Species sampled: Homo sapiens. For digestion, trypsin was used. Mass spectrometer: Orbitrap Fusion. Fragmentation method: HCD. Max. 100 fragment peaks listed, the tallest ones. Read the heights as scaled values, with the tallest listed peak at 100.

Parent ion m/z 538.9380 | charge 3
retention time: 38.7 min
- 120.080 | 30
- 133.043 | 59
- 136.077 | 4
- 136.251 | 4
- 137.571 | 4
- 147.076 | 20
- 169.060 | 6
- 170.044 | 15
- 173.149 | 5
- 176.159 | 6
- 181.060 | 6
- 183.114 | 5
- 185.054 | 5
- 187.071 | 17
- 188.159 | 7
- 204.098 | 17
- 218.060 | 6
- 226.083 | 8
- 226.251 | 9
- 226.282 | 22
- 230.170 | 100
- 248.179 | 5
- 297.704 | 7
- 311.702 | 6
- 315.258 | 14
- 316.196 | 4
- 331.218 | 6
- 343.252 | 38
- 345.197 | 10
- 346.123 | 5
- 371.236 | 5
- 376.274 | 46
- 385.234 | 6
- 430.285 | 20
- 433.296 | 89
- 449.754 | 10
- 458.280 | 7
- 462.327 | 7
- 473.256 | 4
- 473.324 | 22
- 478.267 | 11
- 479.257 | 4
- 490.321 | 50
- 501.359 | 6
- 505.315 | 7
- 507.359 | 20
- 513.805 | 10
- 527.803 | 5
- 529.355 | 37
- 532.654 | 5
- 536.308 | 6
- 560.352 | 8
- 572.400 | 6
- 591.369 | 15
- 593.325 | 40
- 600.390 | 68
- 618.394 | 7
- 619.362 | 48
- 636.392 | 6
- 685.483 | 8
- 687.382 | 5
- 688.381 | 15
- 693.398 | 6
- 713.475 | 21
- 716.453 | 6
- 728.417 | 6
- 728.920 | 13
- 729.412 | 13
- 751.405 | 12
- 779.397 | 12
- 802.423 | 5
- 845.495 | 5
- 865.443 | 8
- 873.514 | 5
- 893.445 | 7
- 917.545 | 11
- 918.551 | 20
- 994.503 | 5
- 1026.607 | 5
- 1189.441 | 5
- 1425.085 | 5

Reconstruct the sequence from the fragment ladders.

The neutral mass is 1613.792 Da for the 3+ precursor at m/z 538.9380.

y series | from C-terminus | start H2O + H+ (19.018):
y1 376.274: +357.256 = K(+229.16)
y2 433.296: +57.022 = G
y3 593.325: +160.029 = C(+57.02)
Delta mass, final y ion to intact peptide (MH+): 1021.47 = a gap that this step does not resolve

b ladder, read from the N-terminal end, beginning with a proton (1.007):
b1 343.252: +342.245 = L/I with the terminal +229.16
b2 490.321: +147.069 = F
b3 619.362: +129.041 = E
b4 779.397: +160.035 = C(+57.02)
b5 893.445: +114.048 = N

Across the two ladders, b 893.445 to the complement of y 593.325: 129.04 = E

The peptide that matches is [TMT6plex]-LFEC[Carbamidomethyl]NEC[Carbamidomethyl]GK[TMT6plex], with a calculated mass of 1613.795 Da. These steps cannot tell L from I.

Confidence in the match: secure, 99%
Assignments:
whole tag	230.170
y2+	433.296
Imm-C(cam)	133.043
b2+	490.321
b3+	619.362
y1+	376.274
y3+	593.325
b1+	343.252
Imm-F	120.080
a3+	591.369
a1+	315.258
b4+	779.397
a5+	865.443
a2+	462.327
b5+	893.445